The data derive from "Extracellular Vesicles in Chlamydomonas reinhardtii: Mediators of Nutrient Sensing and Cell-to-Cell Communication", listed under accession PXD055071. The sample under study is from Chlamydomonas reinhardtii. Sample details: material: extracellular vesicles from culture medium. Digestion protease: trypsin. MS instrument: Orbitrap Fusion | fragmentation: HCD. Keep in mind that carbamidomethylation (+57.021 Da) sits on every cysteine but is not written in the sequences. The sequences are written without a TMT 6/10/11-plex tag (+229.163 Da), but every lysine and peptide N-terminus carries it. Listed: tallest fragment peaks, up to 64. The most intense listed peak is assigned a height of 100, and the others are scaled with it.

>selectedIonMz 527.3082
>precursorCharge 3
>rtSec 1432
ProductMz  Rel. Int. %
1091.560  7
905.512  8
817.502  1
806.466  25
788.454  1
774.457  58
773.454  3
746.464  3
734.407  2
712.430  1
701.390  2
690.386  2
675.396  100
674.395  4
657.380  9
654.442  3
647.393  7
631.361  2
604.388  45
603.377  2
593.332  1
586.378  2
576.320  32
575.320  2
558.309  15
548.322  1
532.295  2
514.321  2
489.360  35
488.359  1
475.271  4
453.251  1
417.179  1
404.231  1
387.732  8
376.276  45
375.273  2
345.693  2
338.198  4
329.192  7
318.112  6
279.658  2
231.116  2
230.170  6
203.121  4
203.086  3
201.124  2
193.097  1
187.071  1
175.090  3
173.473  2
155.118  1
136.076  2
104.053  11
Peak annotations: 774.457 (b(6)); 376.276 (y(1)); 604.388 (y(3)); 489.360 (y(2)); 576.320 (b(4)); 806.466 (y(5)); 558.309 (b(4)-H2O); 104.053 (Imm-M); 657.380 (b(5)-H2O); 1091.560 (b(9)); 230.170 (tag ion); 318.112 (internal MAD); 203.121 (internal VM-CO); 475.271 (b(3)); 175.090 (internal MA-CO); 746.464 (a(6)); 203.086 (internal MA); 231.116 (internal VM); 586.378 (y(3)-H2O); 201.124 (internal TV); 548.322 (a(4)); 788.454 (y(5)-H2O); 417.179 (internal VMAD); 404.231 (b(2)); 187.071 (internal AD)
Best match: SSATVVMADIK (confident, 99%)
Mods: only the fixed ones
Intensity explained: 65%
Cleavages seen: 7 of 10
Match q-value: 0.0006
Source protein: FAS1 domain-containing protein (CHLRE_12g492600v5, A8JDR9)
Protein positions: 438-448
Protein's organism: Chlamydomonas reinhardtii
Measured neutral mass: 1578.903 Da
Stretches of unproven order: S1-S2, M7-A8